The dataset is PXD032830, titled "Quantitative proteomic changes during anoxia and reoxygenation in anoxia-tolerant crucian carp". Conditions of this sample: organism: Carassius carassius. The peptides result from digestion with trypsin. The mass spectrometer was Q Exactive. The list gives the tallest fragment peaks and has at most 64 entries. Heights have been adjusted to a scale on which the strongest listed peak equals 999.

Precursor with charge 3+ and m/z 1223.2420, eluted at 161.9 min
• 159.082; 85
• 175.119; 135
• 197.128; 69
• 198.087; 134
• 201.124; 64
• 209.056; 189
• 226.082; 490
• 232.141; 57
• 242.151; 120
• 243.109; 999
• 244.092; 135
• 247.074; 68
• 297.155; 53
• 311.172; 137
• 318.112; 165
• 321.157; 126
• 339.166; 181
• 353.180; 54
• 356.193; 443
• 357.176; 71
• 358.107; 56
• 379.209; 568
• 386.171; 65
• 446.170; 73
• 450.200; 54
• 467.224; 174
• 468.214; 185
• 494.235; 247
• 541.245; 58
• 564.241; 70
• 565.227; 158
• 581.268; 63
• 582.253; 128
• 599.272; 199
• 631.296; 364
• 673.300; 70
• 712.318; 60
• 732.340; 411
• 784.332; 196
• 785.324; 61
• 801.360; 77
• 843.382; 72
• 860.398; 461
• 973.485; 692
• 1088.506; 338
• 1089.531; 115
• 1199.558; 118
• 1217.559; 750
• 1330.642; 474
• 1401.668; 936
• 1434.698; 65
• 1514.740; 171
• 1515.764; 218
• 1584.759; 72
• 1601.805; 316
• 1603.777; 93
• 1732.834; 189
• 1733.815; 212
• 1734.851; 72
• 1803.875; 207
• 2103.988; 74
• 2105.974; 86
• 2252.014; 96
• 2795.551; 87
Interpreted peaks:
m/z 175.12: y1
m/z 201.12: internal-IS
m/z 226.08: b2-NH3
m/z 232.14: y2
m/z 242.15: internal-QL
m/z 243.11: b2
m/z 244.09: internal-QD
m/z 247.07: internal-DM
m/z 318.11: internal-DMA
m/z 339.17: b3-NH3
m/z 356.19: b3
m/z 357.18: internal-LQD
m/z 379.21: y3
m/z 446.17: internal-QDMA
m/z 467.22: b4-NH3
m/z 494.24: y4
m/z 581.27: b5-H2O
m/z 582.25: b5-NH3
m/z 599.27: b5
m/z 631.30: y5
m/z 712.32: b6-H2O
m/z 732.34: y6
m/z 784.33: b7-NH3
m/z 801.36: b7
m/z 843.38: y7-NH3
m/z 860.40: y7
m/z 973.49: y8
m/z 1088.51: y9
m/z 1217.56: y10
m/z 1330.64: y11
m/z 1401.67: y12
m/z 1514.74: y13
m/z 1584.76: y14-NH3
m/z 1601.81: y14
m/z 1732.83: y15
m/z 1803.88: y16
m/z 2252.01: y20
Assignment: NQLQDMAISTGGTVFGDEAMSLAIEDIQTHDFGR (99%)
Formula: C155H243N43O56S2 | Calculated mass: 3666.6930 Da | Precursor error: +3.0 ppm | Explained intensity: 79% | Bond coverage: 21 of 33 | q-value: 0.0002 | Order not shown by the fragments: N1-Q2, Q4-D5, M6-A7, I8-V14, F15-E18